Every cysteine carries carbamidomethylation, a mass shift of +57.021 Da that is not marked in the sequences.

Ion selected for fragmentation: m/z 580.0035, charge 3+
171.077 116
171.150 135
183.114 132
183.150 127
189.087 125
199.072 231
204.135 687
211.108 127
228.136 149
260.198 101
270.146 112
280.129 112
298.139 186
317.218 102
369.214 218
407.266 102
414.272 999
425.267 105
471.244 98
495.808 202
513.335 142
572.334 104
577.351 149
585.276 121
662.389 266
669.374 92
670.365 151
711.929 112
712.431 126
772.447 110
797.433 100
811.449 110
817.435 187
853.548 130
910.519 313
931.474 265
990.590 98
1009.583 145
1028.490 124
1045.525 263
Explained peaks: {"189.087": "a2", "199.072": "b2-18", "204.135": "y2", "228.136": "internal NL", "298.139": "b3-18", "317.218": "y3", "414.272": "y4", "495.808": "y9^2+", "513.335": "y5", "662.389": "y12^2+", "711.929": "y13^2+", "712.431": "y13^2+ isotope", "853.548": "y8", "990.590": "y9"}
Best hit: ESVVYGLHNLLVPIGK
Assignment confidence: 99%
Mods: none | Theoretical neutral mass: 1736.9825 Da | Matched intensity: 49% | Backbone bonds with an ion: 8 of 15 | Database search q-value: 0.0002 | Observed mass: 1736.989 Da | Order not shown by the fragments: E1-V3, Y5-L7, N9-L11, G15-K16

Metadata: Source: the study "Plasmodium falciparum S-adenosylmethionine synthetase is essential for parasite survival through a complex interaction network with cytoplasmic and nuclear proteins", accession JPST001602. The sample: organism: Plasmodium falciparum; strain: NF54; extract: streptavidin pull-down of biotinylated proteins; method: nanoLC-MS/MS Orbitrap Exploris 480 DDA positive mode. Digestion: trypsin. Fragmentation = HCD.